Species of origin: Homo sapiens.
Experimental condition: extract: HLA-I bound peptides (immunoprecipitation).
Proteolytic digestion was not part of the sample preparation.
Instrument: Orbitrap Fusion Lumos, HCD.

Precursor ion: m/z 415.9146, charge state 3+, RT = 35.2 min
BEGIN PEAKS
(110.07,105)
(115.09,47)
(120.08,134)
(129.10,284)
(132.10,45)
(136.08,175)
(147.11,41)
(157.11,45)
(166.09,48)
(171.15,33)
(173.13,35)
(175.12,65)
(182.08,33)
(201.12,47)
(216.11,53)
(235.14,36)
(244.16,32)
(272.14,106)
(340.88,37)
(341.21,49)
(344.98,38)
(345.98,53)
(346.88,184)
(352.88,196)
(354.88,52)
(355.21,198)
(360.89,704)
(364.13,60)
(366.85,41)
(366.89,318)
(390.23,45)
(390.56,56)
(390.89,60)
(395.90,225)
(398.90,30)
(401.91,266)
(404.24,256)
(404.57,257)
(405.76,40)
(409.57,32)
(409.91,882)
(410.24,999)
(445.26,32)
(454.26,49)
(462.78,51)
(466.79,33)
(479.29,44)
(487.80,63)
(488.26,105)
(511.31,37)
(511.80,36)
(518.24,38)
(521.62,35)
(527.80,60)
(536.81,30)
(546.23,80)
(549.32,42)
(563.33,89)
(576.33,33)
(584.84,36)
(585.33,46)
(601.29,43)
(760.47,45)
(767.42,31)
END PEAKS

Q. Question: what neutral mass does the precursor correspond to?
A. First m/z − 1.00728, then × 3: 1244.722 Da.

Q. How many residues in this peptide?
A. A total of 9 residues.

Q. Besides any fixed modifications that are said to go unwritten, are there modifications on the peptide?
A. Nope.

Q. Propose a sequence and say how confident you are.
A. RDRLRINRF, 99%

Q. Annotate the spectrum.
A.
mz,ion
410.24,precursor-NH3+++
409.91,precursor-H2O+++
120.08,immonium F
272.14,b2+
487.80,y7++
462.78,b7++
454.26,b7-NH3++
166.09,y1+
479.29,y7-NH3++
549.32,y4+
405.76,b6++
536.81,y8-NH3++

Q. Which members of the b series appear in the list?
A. b2, b6 and b7.

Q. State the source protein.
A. Band 4.1-like protein 1 (EPB41L1, Q9H4G0), residues 311 to 319; number of other genes with the same peptide: 1.

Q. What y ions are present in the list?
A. y1, y4 and y7.

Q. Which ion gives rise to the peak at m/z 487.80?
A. At m/z 487.80: y7++, corresponding to the last 7 residues (RLRINRF), charge 2+.